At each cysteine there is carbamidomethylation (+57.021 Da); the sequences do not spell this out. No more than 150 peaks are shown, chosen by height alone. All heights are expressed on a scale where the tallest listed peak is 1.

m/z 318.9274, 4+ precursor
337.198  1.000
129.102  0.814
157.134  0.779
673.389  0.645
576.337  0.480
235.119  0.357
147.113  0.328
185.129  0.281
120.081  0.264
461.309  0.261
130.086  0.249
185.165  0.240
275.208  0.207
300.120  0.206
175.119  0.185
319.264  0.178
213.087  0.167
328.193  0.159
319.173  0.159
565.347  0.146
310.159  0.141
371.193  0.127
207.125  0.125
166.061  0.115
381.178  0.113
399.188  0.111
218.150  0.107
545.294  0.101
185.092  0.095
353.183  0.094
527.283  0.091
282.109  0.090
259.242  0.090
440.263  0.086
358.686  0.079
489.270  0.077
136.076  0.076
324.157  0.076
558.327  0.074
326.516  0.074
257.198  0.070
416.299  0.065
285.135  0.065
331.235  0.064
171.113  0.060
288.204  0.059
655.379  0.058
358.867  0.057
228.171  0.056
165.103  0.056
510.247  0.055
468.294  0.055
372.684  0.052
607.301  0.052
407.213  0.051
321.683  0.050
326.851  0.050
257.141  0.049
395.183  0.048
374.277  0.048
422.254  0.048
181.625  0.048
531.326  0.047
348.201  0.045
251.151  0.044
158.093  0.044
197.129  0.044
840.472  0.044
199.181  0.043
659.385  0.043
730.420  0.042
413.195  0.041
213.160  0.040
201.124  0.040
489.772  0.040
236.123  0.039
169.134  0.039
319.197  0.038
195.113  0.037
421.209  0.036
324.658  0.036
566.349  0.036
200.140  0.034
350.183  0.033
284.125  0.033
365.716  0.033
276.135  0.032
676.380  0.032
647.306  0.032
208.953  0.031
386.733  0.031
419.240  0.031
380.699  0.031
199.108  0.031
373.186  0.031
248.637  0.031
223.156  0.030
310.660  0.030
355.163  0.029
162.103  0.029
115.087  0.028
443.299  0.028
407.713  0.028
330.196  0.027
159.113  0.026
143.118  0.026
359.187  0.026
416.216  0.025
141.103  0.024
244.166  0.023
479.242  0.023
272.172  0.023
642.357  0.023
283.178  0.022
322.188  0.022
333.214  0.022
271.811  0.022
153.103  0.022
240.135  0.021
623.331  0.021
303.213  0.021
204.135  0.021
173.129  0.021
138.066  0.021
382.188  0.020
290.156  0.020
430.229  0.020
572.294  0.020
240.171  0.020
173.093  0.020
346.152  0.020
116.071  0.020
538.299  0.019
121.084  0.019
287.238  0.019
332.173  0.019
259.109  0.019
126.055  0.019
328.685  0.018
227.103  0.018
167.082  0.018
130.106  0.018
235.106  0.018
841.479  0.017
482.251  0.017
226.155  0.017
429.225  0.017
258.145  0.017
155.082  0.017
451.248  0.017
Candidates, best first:
#1 TPPHFQPHLAK | probable
Modified residues: none
Theoretical neutral mass: 1271.6775 Da
Error: +2.4 ppm
Matched intensity: 21%
Backbone bonds with an ion: 8 of 10
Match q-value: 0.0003
Precursor neutral mass: 1271.680 Da
Order taken from the database: T1-P2, F5-Q6
Fragment ions:
120.081: immonium F
121.084: immonium F M+1
129.102: y1-H2O
130.086: y1-NH3
130.106: y1-H2O M+1
147.113: y1
171.113: a2
199.108: b2
200.140: y2-H2O
201.124: y2-NH3
218.150: y2
283.178: y5++
326.516: y8+++
326.851: y8+++ M+1
331.235: y3
358.867: y9+++
468.294: y4
489.270: y8++
489.772: y8++ M+1
565.347: y5
566.349: y5 M+1
676.380: y6-NH3
840.472: y7
841.479: y7 M+1
Likely interfering peptide: ALVPDSVKK/3 at m/z 319.53, with b2 185.129, y2 275.208, y3 374.277, y4 461.309, y5 576.337, y6 673.389

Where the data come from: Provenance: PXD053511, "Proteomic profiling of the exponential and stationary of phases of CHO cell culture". Sample species: Cricetulus griseus. The sample: strain: CHO-K1GS (non-antibody producing); material: cell pellet; medium: CD FortiCHO with 4 mM L-glutamine; treatment: cycloheximide before harvest; dose: 100 µg/ml for 5 min; time: 96 h (exponential phase). Proteins were proteolysed with trypsin. Acquisition details: instrument Orbitrap Eclipse, fragmentation HCD.